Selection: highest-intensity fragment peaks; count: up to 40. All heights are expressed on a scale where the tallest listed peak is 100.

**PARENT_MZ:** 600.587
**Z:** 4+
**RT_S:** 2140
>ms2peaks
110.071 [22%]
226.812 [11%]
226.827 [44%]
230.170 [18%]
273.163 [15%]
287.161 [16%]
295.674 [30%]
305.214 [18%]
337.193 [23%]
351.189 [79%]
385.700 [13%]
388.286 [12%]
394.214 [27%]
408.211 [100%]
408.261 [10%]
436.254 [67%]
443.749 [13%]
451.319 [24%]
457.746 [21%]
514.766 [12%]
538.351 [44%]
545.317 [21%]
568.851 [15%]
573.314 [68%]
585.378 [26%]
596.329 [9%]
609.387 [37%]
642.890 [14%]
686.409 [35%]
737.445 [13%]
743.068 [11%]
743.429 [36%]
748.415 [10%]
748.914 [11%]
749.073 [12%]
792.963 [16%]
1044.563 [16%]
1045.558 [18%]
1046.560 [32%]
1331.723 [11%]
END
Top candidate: [TMTpro]-MHQNVNSDK[TMTpro]QASK[TMTpro], probability 0.99
Calculated monoisotopic mass: 2398.3209 Da
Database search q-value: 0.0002
Source protein: Pyruvate, phosphate dikinase (ppdK, Q6MNT6)
Residues: 1-13
What each peak is: 451.319 y1+ | 538.351 y2+ | 609.387 y3+ | 737.445 y4+ | 585.378 y5++ | 642.890 y6++ | 686.409 y7++ | 743.429 y8++ | 792.963 y9++ | 436.254 b1+ | 573.314 b2+ | 287.161 b2++ | 351.189 b3++ | 408.211 b4++ | 457.746 b5++ | 514.766 b6++ | 408.261 a1+ | 545.317 a2+ | 596.329 precursor-NH3++++ | 110.071 imm. H | 305.214 intact tag

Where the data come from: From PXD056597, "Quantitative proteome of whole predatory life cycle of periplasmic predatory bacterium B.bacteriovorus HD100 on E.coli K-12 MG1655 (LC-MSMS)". Sample organism: Bdellovibrio bacteriovorus HD100. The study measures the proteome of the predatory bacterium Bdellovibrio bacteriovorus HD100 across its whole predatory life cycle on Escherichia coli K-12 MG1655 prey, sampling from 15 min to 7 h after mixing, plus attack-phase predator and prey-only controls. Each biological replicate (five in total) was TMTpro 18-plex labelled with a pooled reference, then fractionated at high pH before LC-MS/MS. Experimental condition: strain: HD100 and K-12 MG1655; material: cell pellet; genotype: wild type; medium: Ca/HEPES buffer. Digestion enzyme: trypsin. Spectra were acquired on Orbitrap Fusion Lumos.